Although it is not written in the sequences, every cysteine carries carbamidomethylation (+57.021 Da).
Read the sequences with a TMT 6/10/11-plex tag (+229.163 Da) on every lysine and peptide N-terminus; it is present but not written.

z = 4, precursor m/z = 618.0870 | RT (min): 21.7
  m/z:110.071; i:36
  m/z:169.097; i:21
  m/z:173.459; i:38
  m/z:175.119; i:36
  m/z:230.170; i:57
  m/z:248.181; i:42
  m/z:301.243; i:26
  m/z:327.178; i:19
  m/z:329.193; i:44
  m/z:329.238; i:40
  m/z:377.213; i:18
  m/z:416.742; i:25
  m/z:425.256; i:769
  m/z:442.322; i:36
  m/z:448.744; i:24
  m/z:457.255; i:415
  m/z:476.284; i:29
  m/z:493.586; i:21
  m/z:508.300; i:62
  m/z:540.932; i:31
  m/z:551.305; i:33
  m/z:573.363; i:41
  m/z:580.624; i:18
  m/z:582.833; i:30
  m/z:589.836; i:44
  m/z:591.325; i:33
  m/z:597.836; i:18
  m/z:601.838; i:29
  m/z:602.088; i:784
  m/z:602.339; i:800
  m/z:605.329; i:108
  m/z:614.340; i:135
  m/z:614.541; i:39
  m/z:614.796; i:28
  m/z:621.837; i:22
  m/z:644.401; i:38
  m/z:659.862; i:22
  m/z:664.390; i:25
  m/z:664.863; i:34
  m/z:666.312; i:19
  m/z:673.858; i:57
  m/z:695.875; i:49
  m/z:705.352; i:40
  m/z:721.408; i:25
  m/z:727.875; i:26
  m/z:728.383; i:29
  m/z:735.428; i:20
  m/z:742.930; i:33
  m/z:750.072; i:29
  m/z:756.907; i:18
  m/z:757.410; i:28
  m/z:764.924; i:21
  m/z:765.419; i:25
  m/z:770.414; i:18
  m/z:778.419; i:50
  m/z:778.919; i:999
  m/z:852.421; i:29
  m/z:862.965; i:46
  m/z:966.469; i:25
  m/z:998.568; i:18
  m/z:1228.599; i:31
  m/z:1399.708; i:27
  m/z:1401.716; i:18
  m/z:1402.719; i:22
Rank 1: VLMATNRPDTLDPALM[+15.9949]RPGR (99%)
Formula: C102[13C]4H182N31[15N]O31S2
Bond coverage: 12 of 19
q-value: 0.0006
Protein: 26S proteasome regulatory subunit 7 (PSMC2, P35998)
Location: 317-336
Taxon: Homo sapiens
Observed mass: 2468.319 Da
Order taken from the database: T5-R7, P8-D9, P13-A14, L15-R17, P18-G19
Peak annotations: {"175.119": "y1+", "230.170": "cleaved tag", "301.243": "a1+", "329.193": "y3+", "329.238": "b1+", "425.256": "y8-CH4SO++", "442.322": "b2+", "448.744": "y8-NH3++", "457.255": "y8++", "508.300": "b7++", "573.363": "b3+", "589.836": "y11-CH4SO++", "602.088": "p-CH4SO++++", "602.339": "p-CH4SO++++ M+1", "605.329": "b9-H2O++", "614.340": "b9++", "621.837": "y11++", "644.401": "b4+", "664.863": "b10++", "695.875": "y13-CH4SO++", "721.408": "b11++", "727.875": "y13++", "728.383": "y6-NH3+", "778.919": "b12++", "862.965": "b14++", "998.568": "b7-NH3+"}

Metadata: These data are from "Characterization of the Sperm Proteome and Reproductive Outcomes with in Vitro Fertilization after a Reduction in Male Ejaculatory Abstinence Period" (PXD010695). The sample under study is from Homo sapiens. Conditions of this sample: material: sperm from semen; clinical group: normal. Protease used: trypsin. Acquisition: HCD on Orbitrap Fusion.